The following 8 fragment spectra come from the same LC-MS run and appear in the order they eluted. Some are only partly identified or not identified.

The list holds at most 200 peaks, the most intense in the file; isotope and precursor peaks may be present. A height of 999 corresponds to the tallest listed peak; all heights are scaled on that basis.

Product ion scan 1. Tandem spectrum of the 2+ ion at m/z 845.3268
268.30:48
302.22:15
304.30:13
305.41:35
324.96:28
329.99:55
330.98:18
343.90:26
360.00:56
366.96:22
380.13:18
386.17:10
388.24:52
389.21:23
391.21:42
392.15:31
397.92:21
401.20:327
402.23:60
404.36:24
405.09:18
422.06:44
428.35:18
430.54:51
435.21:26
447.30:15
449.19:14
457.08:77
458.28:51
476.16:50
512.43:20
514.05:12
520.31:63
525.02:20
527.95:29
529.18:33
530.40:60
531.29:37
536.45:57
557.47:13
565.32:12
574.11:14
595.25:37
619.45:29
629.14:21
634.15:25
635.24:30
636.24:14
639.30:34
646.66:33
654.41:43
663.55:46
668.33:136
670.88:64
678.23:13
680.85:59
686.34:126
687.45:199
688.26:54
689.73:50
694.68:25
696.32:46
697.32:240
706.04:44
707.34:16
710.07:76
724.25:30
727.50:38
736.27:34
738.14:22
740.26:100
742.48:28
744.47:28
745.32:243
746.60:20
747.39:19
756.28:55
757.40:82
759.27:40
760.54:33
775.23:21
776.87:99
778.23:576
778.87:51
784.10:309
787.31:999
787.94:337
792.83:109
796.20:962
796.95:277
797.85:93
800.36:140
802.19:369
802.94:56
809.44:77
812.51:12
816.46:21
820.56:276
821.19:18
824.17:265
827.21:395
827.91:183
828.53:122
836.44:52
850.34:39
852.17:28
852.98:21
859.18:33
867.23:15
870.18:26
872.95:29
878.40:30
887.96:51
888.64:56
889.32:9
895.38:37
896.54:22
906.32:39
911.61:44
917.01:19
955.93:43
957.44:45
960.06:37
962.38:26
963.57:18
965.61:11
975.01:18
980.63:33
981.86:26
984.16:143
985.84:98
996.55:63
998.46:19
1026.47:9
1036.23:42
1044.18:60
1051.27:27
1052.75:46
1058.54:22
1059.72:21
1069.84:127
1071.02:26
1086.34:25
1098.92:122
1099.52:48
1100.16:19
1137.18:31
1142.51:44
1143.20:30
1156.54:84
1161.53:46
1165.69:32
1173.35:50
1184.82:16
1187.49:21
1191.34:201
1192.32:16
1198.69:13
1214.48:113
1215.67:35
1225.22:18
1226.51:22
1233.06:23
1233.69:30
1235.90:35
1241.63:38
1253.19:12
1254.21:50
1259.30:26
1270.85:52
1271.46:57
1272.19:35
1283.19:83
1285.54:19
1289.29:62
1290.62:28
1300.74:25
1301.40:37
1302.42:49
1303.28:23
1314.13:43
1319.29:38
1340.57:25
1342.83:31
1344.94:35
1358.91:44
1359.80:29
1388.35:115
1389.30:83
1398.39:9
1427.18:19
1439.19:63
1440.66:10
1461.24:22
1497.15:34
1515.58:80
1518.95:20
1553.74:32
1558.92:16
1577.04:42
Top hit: SLTSSDDAESS[+79.9663]EPER
Confidence: 55%
Alternative assignments: SLTSSDDAES[+79.9663]SEPER, 40%
The doubt is over which residue is modified.
Peak labels, assuming the first: p-H3PO4^2+ = 796.20, y14^2+ = 802.19, y3 = 401.20, y6 = 784.10, y13^2+ = 745.32, y5 = 697.32, b12-H3PO4 = 1191.34, y8 = 984.16, y6-H3PO4 = 686.34, y12 = 1388.35, y10 = 1214.48, y14-H2O^2+ = 792.83, y11-H2O = 1283.19, y12 M+1 = 1389.30, b12 = 1289.29, y3 M+1 = 402.23, b5 = 476.16, b8-H2O = 759.27, b9 = 906.32, y11 = 1301.40, y10 M+1 = 1215.67, b12-H3PO4 M+1 = 1192.32

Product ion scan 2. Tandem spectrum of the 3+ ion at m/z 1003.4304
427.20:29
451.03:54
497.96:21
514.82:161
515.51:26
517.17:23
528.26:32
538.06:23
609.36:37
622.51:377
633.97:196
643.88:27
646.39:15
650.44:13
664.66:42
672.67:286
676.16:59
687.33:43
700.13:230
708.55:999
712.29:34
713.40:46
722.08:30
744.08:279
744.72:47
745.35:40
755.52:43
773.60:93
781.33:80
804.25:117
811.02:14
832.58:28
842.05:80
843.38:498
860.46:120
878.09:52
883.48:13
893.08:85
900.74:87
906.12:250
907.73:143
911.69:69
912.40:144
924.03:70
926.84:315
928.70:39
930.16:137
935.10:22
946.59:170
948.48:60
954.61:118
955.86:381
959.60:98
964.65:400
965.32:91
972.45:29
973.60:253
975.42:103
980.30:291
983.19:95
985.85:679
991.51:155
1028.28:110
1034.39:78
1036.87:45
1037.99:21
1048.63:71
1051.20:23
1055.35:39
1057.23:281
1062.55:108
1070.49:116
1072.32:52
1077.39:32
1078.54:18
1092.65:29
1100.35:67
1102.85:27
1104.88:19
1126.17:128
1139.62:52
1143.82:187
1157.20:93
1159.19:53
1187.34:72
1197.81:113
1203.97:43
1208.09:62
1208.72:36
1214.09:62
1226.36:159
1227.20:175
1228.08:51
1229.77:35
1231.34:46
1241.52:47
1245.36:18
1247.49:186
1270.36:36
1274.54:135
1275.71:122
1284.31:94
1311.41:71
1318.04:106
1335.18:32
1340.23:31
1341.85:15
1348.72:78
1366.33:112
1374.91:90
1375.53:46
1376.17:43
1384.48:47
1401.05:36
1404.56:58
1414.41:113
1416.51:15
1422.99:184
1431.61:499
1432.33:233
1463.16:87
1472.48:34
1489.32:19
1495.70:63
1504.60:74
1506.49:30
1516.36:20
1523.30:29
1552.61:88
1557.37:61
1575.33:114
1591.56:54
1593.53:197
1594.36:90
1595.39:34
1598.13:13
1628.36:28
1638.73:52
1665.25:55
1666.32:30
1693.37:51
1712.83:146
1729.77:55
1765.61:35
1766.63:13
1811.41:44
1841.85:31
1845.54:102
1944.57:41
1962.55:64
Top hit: MAEESSSSSSSSS[+79.9663]PTAATSQQQQQQQLK
Confidence: 35%
Alternative assignments: MAEESSSSSSS[+79.9663]SSPTAATSQQQQQQQLK, 20%; MAEESSSSSSSS[+79.9663]SPTAATSQQQQQQQLK, 20%; MAEESSSSSS[+79.9663]SSSPTAATSQQQQQQQLK, 5%
The doubt is over which residue is modified.
Peak labels, assuming the first: y12^2+ = 708.55, b27^2+ = 1431.61, y15^2+ = 843.38, y18-H3PO4^2+ = 964.65, y10^2+ = 622.51, b19^2+ or y16^2+ = 926.84, y19^2+ = 1057.23, y13^2+ = 744.08, b16 = 1593.53, y21^2+ = 1143.82, y8^2+ = 514.82, b13-H3PO4 = 1226.36, y24^2+ = 1274.54, b11 = 1070.49, b26-H2O^2+ = 1366.33, b10 = 983.19, b10-H2O = 965.32, b16 M+1 = 1594.36, b26^2+ = 1374.91, y7 = 900.74, b16-H3PO4 = 1495.70, b18 = 1765.61, b18 M+1 = 1766.63

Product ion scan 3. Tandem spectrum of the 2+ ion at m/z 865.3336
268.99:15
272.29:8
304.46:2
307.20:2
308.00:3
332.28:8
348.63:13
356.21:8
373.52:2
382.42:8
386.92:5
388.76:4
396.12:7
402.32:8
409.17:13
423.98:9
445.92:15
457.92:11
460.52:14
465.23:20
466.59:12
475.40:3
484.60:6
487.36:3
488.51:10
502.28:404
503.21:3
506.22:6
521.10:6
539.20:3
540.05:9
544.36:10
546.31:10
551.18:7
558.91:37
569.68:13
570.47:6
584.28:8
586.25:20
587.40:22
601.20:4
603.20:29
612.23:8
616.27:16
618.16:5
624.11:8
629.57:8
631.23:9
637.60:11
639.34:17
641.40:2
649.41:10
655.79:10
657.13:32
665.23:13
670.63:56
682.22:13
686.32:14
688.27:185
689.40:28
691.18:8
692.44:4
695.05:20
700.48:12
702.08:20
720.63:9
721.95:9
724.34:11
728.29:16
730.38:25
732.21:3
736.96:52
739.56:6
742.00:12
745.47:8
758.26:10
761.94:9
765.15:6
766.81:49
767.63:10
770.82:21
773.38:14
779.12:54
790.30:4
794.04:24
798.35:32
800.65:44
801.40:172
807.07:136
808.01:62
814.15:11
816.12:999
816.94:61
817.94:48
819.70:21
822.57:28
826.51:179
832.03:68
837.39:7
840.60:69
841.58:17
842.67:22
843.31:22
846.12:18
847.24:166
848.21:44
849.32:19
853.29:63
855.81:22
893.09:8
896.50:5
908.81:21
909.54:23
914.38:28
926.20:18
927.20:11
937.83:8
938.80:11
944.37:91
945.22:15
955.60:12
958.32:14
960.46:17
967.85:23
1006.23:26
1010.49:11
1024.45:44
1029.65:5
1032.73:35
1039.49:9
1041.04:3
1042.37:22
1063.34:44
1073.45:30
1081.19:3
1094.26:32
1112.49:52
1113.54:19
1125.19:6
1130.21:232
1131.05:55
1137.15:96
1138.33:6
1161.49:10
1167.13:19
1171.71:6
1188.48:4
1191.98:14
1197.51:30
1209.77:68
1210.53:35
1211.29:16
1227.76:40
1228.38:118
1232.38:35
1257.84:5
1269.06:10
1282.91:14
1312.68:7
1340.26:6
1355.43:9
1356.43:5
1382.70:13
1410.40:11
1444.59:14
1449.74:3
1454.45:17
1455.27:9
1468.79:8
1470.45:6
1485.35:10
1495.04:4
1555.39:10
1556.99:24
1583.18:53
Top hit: TASDS[+79.9663]DEQQWPEEK
Confidence: 50%
Alternative assignments: TAS[+79.9663]DSDEQQWPEEK, 45%
The doubt is over which residue is modified.
Peak labels, assuming the first: y4 = 502.28, b10-H3PO4 = 1130.21, y5 = 688.27, b10 = 1228.38, y7 or b9-H3PO4 = 944.37, b10-H3PO4 M+1 = 1131.05, b6 = 657.13, y6-H2O = 798.35, y8 = 1073.45, y5 M+1 = 689.40, b8 = 914.38, y12-H3PO4^2+ = 730.38, b9 = 1042.37, y4 M+1 = 503.21

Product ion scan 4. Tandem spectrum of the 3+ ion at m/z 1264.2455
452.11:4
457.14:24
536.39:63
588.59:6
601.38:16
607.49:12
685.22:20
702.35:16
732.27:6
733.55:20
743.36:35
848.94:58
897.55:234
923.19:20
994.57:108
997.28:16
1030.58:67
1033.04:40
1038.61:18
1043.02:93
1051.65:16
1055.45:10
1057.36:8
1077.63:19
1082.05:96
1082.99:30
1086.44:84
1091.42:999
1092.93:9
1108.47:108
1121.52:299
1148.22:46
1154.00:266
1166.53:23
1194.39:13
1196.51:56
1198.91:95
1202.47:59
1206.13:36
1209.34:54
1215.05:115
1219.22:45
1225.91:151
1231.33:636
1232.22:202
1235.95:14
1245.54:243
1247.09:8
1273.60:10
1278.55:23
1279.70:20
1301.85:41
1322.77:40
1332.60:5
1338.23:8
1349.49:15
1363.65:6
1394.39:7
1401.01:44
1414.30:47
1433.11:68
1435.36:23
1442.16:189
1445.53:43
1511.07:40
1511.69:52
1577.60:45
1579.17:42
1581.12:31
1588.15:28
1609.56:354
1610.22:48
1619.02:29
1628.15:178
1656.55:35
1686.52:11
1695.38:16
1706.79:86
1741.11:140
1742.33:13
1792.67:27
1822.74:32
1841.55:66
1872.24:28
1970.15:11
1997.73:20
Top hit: ASGDPGAGGAS[+79.9663]PRAS[+79.9663]PLPPPPPPPGAEPAGPGSTAAPEYK
Confidence: 40%
Alternative assignments: AS[+79.9663]GDPGAGGASPRAS[+79.9663]PLPPPPPPPGAEPAGPGSTAAPEYK, 35%; AS[+79.9663]GDPGAGGAS[+79.9663]PRASPLPPPPPPPGAEPAGPGSTAAPEYK, 15%
The doubt is over which residue is modified.
Peak labels, assuming the first: y23^2+ = 1091.42, b17 = 1609.56, y13 = 1245.54, y19^2+ = 897.55, y29^2+ = 1442.16, b36^2+ or b37-H3PO4^2+ = 1628.15, b38^2+ = 1741.11, y21^2+ = 994.57, y22^2+ = 1043.02, b18 = 1706.79, y29-H2O^2+ = 1433.11, y4 = 536.39, y18^2+ = 848.94, y25^2+ = 1196.51, b17-H3PO4 = 1511.69, b32-H3PO4^2+ = 1414.30, y15 = 1445.53, b36-H3PO4^2+ = 1579.17, b39^2+ = 1822.74, a6 = 457.14, b21 = 1997.73

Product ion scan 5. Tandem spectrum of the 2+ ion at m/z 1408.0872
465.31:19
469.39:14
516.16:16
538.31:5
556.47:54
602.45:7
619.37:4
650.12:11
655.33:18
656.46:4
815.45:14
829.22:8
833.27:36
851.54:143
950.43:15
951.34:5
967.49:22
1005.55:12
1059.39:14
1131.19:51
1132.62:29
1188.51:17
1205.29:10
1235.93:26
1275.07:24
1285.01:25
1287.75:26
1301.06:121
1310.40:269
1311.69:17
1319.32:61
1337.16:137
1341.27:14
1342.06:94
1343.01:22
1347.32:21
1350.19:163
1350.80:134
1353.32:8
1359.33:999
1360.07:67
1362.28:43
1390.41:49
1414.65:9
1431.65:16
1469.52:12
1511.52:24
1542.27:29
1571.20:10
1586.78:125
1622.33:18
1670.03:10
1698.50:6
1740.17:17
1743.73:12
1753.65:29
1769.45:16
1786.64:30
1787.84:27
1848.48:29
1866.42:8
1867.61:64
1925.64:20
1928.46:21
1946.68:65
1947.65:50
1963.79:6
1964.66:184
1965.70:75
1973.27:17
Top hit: VQEEEEEEEGS[+79.9663]NTS[+79.9663]KVPVVSEAHL
Confidence: 60%
Alternative assignments: VQEEEEEEEGS[+79.9663]NT[+79.9663]SKVPVVSEAHL, 20%; VQEEEEEEEGSNT[+79.9663]S[+79.9663]KVPVVSEAHL, 10%
The doubt is over which residue is modified.
Peak labels, assuming the first: p-H3PO4^2+ = 1359.33, b16 = 1964.66, y8 = 851.54, b11-H2O = 1337.16, y15-H3PO4 = 1586.78, b16 M+1 = 1965.70, b16-H2O = 1946.68, y5 = 556.47, b15-NH3 = 1848.48, b12 = 1469.52, b17-H3PO4 = 1963.79

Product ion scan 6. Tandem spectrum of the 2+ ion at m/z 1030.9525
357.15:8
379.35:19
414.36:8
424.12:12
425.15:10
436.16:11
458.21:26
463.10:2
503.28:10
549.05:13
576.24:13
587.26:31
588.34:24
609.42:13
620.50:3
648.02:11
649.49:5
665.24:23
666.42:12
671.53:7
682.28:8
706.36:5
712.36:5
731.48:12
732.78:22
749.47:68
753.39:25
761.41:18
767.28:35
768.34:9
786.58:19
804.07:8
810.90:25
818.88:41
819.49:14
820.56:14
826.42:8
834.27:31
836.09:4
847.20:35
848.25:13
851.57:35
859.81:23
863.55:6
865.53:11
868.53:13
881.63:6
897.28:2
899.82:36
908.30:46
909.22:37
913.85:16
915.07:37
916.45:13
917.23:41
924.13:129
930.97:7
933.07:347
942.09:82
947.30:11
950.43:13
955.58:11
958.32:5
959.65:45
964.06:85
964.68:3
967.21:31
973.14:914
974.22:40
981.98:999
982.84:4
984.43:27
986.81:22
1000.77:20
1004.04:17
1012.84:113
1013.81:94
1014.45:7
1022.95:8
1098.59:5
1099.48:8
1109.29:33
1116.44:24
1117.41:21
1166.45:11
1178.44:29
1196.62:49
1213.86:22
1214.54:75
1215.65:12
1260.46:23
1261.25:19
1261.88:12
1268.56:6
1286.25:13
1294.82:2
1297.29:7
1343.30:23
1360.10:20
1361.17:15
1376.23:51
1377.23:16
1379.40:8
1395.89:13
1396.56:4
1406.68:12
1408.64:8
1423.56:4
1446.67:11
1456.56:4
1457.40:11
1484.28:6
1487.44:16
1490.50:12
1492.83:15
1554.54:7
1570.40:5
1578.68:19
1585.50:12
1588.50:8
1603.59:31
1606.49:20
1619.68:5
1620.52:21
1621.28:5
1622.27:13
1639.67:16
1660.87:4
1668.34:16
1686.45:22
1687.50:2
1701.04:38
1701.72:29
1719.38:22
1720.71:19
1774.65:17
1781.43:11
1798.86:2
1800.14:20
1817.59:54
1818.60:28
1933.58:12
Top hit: LDNVSHT[+79.9663]PS[+79.9663]SYIETLPK
Confidence: 80%
Alternative assignments: LDNVSHT[+79.9663]PSS[+79.9663]YIETLPK, 15%
The doubt is over which residue is modified.
Peak labels, assuming the first: p-H3PO4^2+ = 981.98, y10 = 1214.54, b7-H3PO4 = 749.47, b15 = 1817.59, y10-H2O = 1196.62, b7 = 847.20, y5 = 587.26, b13 = 1603.59, y14-NH3 = 1701.72, b15 M+1 = 1818.60, y4 = 458.21, b13-H3PO4^2+ = 753.39, y10-H3PO4 = 1116.44, b11-H2O = 1343.30, y14^2+ = 859.81, b14-H2O = 1686.45, y14-H3PO4 = 1620.52, b7 M+1 = 848.25, y10 M+1 = 1215.65

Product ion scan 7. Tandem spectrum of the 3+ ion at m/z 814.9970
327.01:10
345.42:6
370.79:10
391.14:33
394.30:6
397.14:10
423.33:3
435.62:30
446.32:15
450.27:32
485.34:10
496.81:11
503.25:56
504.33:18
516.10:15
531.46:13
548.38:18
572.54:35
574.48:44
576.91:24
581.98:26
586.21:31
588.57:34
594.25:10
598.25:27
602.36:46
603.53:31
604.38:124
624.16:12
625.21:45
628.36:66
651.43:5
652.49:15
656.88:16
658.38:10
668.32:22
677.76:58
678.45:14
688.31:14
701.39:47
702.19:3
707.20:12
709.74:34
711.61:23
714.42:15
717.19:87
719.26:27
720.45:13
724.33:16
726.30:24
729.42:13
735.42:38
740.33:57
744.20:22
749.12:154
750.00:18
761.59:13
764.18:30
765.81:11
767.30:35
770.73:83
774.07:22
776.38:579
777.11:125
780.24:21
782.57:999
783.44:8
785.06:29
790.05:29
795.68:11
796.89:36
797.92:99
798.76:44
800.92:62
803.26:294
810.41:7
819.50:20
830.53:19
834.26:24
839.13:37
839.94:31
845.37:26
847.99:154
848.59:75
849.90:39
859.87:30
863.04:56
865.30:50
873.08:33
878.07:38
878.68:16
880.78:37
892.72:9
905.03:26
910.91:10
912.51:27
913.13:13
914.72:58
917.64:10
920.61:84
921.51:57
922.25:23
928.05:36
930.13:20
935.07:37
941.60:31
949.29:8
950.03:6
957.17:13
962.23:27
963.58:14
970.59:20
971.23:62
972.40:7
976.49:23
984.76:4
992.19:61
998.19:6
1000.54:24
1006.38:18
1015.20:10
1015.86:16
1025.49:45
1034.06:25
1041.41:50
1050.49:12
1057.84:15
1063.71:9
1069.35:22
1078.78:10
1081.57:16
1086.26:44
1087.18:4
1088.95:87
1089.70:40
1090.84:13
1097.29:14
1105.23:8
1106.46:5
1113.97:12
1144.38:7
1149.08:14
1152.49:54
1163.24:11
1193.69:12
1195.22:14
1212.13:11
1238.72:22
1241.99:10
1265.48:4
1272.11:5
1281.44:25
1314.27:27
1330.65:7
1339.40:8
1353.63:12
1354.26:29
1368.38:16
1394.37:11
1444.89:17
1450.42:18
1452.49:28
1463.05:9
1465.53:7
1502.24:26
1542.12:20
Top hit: AHS[+79.9663]LLFENSDSFS[+79.9663]EDTGTLGR
Confidence: 45%
Alternative assignments: AHS[+79.9663]LLFENSDS[+79.9663]FSEDTGTLGR, 35%; AHS[+79.9663]LLFENS[+79.9663]DSFSEDTGTLGR, 10%
The doubt is over which residue is modified.
Peak labels, assuming the first: p-H3PO4^3+ = 782.57, b6 or b13-H3PO4^2+ = 749.12, y15^2+ = 847.99, y6 = 604.38, b13^2+ = 797.92, y13-H2O^2+ = 717.19, b15^2+ = 920.61, b8 = 992.19, y5 = 503.25, y11^2+ = 625.21, y6-H2O = 586.21, y7 = 719.26, b11 = 1281.44, y13^2+ = 726.30, b7-H3PO4 = 780.24, y5 M+1 = 504.33, y7 M+1 = 720.45

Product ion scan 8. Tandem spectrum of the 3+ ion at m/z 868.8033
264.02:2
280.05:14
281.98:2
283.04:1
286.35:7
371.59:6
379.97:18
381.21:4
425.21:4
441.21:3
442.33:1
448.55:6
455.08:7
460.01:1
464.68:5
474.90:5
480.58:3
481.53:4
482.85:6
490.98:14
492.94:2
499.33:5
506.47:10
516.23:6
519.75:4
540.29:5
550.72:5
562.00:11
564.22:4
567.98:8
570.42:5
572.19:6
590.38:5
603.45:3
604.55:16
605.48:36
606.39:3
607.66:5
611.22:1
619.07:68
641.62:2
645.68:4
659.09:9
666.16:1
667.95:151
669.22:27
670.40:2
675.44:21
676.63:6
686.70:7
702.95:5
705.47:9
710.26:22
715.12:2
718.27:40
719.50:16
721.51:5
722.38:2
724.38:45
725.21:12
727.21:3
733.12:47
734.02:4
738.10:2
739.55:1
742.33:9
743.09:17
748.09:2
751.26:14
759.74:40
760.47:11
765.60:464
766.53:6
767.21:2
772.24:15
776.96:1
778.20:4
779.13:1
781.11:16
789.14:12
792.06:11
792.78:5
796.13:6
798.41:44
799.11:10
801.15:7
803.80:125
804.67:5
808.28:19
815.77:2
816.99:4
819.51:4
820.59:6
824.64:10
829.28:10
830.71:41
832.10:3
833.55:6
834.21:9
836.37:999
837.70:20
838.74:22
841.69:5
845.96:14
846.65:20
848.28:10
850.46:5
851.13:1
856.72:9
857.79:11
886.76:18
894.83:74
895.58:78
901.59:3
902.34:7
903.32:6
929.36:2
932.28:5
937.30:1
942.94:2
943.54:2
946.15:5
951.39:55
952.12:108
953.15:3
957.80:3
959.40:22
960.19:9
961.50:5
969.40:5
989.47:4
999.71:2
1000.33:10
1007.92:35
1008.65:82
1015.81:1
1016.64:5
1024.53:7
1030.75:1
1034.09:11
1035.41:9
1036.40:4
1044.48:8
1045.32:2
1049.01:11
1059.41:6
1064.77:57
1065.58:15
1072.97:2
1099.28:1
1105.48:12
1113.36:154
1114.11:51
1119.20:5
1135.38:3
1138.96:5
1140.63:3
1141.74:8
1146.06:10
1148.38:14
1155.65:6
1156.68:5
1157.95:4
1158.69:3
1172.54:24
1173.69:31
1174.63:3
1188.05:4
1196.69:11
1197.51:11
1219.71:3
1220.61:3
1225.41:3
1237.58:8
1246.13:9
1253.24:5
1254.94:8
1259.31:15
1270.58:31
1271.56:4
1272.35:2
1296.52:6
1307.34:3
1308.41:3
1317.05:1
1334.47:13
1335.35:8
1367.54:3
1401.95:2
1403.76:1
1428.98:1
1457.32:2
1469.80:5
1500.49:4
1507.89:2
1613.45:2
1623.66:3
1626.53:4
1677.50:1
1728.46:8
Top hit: VLS[+79.9663]PILLNNILPTTAKS[+79.9663]PLGNIR
Confidence: 85%
Alternative assignments: VLS[+79.9663]PILLNNILPTT[+79.9663]AKSPLGNIR, 5%; VLS[+79.9663]PILLNNILPT[+79.9663]TAKSPLGNIR, 5%
The doubt is over which residue is modified.
Explained intensity: 29%
Peak labels, assuming the first: y21-H3PO4^3+ = 765.60, y20^2+ = 1113.36, y12^2+ = 667.95, y16^2+ = 894.83, y17^2+ = 951.39, y13^2+ = 724.38, b7-H2O = 798.41, b7-H3PO4 = 718.27, b6-H3PO4 = 605.48, b11 = 1270.58, y6 = 669.22, b11-H3PO4 = 1172.54, y19^3+ = 710.26, b11 M+1 = 1271.56, b6-H3PO4 M+1 = 606.39, y6 M+1 = 670.40

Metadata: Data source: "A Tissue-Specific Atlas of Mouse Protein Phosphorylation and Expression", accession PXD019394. The sample comes from Mus musculus. The sample: run type: fraction series; material: testis; extract: phosphopeptides, SCX-IMAC enrichment; fraction: 4. The peptides come from proteins digested with trypsin. The instrument in this experiment was LTQ Orbitrap; ions were fragmented by CID. The fragment scans are low resolution (about ±0.5 m/z).